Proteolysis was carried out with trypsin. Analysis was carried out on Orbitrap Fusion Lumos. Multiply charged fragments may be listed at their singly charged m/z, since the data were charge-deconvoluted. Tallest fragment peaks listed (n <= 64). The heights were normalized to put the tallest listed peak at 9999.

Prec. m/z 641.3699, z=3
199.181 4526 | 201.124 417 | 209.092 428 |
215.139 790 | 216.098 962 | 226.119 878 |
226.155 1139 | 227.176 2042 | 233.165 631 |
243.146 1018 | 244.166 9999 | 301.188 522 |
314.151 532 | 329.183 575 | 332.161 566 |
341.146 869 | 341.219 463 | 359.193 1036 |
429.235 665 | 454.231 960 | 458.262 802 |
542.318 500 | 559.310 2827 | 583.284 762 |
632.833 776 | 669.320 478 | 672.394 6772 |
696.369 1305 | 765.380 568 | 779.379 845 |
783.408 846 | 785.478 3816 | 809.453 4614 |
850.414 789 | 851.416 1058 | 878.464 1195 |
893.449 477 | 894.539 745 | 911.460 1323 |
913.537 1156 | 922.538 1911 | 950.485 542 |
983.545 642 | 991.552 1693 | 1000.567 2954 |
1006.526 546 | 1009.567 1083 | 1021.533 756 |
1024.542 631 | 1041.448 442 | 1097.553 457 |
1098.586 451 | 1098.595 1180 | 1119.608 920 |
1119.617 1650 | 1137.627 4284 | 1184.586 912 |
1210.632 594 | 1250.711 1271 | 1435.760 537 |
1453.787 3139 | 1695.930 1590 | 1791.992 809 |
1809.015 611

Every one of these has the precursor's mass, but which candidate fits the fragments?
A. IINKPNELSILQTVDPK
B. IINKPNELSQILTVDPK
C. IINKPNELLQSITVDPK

Result: B, IINKPNELSQILTVDPK. Match counts for b and y ions: 14 for A, 18 for B and 14 for C.

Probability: 0.99
Interpreted peaks:
199.181 a2
201.124 int LS
215.139 int LT
216.098 int SQ
226.155 b4-H2O++
227.176 b2
243.146 int NK
244.166 y2
329.183 int LSQ
341.146 int PNE
341.219 b3
359.193 y3
429.235 int LTVD
454.231 int PNEL
458.262 y4
559.310 y5
669.320 int PNELSQ
672.394 y6
785.478 y7
809.453 b7
894.539 a8
913.537 y8
922.538 b8
983.545 y9-NH3
991.552 b9-H2O
1000.567 y9
1009.567 b9
1119.617 b10-H2O
1137.627 b10
1250.711 b11
1453.787 y13
1695.930 y15
1791.992 y16-NH3
1809.015 y16